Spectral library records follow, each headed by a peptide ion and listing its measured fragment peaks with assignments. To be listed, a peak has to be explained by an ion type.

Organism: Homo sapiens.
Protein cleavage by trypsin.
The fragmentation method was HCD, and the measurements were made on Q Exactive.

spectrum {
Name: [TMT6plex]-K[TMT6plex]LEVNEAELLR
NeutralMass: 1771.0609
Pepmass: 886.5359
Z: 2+
    m/z (Th)           RA   assignment
--------------------------------------
     158.092            5       y1-NH3
     175.119           63           y1
     230.170           77    whole tag
     271.176            4       y2-NH3
     288.203            4           y2
     384.260            4       y3-NH3
     401.286           29           y3
     521.837            6        b5 2+
     530.331            5           y4
     559.433           12           a1
     586.357           45        b6 2+
     587.429           30           b1
     601.366           38           y5
     621.876           36        b7 2+
     677.397            4    b8-H2O 2+
     686.398          100        b8 2+
     700.512            9           b2
     742.939           26        b9 2+
     801.559           10           a3
     829.556           21           b3
     844.453           10           y7
     877.535            5 precursor-H2O 2+
     878.025           21 precursor-NH3 2+
     928.621           12           b4
     943.520           16           y8
    1042.663           11           b5
    1072.564           10           y9
    1143.713            9           a6
    1171.713           21           b6
    1185.648           31          y10
    1242.743            6           b7
    1371.788           30           b8
    1484.871           13           b9
}
Confidence: 99%

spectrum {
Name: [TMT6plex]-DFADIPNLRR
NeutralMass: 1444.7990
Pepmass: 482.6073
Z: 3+
    m/z (Th)           RA   assignment
--------------------------------------
     120.081            9   F immonium
     157.108            1       y1-H2O
     158.092            4       y1-NH3
     175.119           34           y1
     212.103           10  internal PN
     219.112            1  internal FA
     222.655            3        y3 2+
     230.170           12    whole tag
     271.164            1    y4-NH3 2+
     319.690           16    y5-NH3 2+
     325.187            4 internal IPN
     328.203           55        y5 2+
     331.220            1           y2
     334.140            5 internal FAD
     345.197           24           b1
     384.745           44        y6 2+
     427.277            4       y3-NH3
     444.304            1           y3
     464.269            9           a2
     492.265           25           b2
     535.308            5           a3
     541.320           13       y4-NH3
     551.312            5        y9 2+
     558.346            5           y4
     563.302           20           b3
     638.373           30       y5-NH3
     655.399           13           y5
     678.329          100           b4
     751.456            3       y6-NH3
     763.419            2           a5
     768.484            1           y6
     791.413            5           b5
}
Confidence: 99%

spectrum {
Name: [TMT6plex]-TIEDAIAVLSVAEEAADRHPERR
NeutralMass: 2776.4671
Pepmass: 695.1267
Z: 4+
    m/z (Th)           RA   assignment
--------------------------------------
     171.113            5  internal AV
     175.119           41           y1
     230.171           31    whole tag
     331.220            8           b1
     417.229            5    y6-NH3 2+
     425.742           18        y6 2+
     444.302            7           b2
     573.345            6           b3
     688.373           60           b4
     709.850            6   y12-H2O 2+
     718.855            7       y12 2+
     759.411          100           b5
     768.390            5       y13 2+
     802.899           10   y14-H2O 2+
     803.396           16   y14-NH3 2+
     811.904           12       y14 2+
     859.438            8   y15-H2O 2+
     868.445            7       y15 2+
     872.489           24           b6
     909.471            5   y16-NH3 2+
     943.531           41           b7
     944.985            4   y17-NH3 2+
    1042.604            9           b8
}
Confidence: 99%

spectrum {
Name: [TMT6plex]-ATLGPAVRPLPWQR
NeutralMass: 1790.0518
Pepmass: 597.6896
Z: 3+
    m/z (Th)           RA   assignment
--------------------------------------
     158.092           11       y1-NH3
     175.119           53           y1
     230.170          100    whole tag
     273.212            7           a1
     286.151            7       y2-NH3
     301.208            8           b1
     402.254           18           b2
     471.247            4       y3-H2O
     498.313           15        b8 2+
     515.339           12           b3
     572.360           45           b4
     586.308           18           y4
     603.381           33       b10 2+
     630.355            6   y11-NH3 2+
     712.454            7           a6
     740.452           19           b6
     744.945            7       b12 2+
     745.933           11       y13 2+
     779.415            8       y6-NH3
     796.446           43           y6
     935.520            8       y7-NH3
    1259.710            7      y11-NH3
}
Confidence: 99%

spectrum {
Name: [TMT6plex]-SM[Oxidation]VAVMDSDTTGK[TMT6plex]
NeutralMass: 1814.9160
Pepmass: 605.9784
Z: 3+
    m/z (Th)           RA   assignment
--------------------------------------
     185.056            3 internal DS-H2O
     199.072            5 internal DT-H2O
     203.066            4  internal DS
     217.082            5  internal DT
     230.170           85    whole tag
     247.075            5  internal MD
     317.202            5           b1
     376.276           50           y1
     433.297          100           y2
     464.238           14           b2
     499.308            9     b3-CH4SO
     516.333            3       y3-H2O
     534.345           59           y3
     535.312            4           a3
     563.306           30           b3
     570.347           23     b4-CH4SO
     634.343           41           b4
     635.393           26           y4
     669.414           18     b5-CH4SO
     705.417            4           a5
     732.411           11       y5-H2O
     733.411           38           b5
     750.421           11           y5
     837.456            4           y6
     864.444            4           b6
     915.477           14     b7-CH4SO
     952.479            4           y7
     979.480            4           b7
}
Confidence: 85%
Alternatives: [TMT6plex]-SMVAVM[Oxidation]DSDTTGK[TMT6plex] - 15%